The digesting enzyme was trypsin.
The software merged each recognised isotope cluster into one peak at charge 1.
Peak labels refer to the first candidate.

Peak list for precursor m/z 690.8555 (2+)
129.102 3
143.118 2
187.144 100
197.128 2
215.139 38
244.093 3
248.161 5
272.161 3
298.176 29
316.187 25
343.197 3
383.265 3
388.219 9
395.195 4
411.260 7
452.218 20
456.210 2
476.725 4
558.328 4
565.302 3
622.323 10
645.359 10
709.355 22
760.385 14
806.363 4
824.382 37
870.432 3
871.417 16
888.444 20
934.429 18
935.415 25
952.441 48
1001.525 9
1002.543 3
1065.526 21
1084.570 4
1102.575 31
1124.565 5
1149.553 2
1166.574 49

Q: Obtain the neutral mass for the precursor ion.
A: Computed: 1379.696 Da. Method: (m/z − 1.00728) × 2.

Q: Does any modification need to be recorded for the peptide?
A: Yes, it carries oxidation on M11.

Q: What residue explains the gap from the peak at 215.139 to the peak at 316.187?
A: The two peaks differ by 101.048; this matches threonine (T), residue mass 101.048.

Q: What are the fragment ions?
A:
129.102 → y1-18
187.144 → a2
197.128 → b2-18
215.139 → b2
244.093 → int QD
248.161 → y2
298.176 → b3-18
316.187 → b3
343.197 → int TIQ
388.219 → y4-64
395.195 → y3
411.260 → b4-18
452.218 → y4
476.725 → y9^2
558.328 → y6-64
565.302 → y5
622.323 → y6
645.359 → y7-64
709.355 → y7
760.385 → y8-64
824.382 → y8
888.444 → y9-64
934.429 → y9-18
935.415 → y9-17
952.441 → y9
1001.525 → y10-64
1065.526 → y10
1102.575 → y11-64
1149.553 → y11-17
1166.574 → y11

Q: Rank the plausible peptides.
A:
  TITIQDSGIGM(+15.99)TK - 99%

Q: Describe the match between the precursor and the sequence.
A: Theoretical m/z 690.8556; mass error -0.1 ppm.

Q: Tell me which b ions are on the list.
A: b2 and b3.

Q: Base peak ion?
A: Ion a2 is the peak at m/z 187.144: the first 2 residues (TI), charge 1+, minus CO.

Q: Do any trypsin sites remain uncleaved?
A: There are none.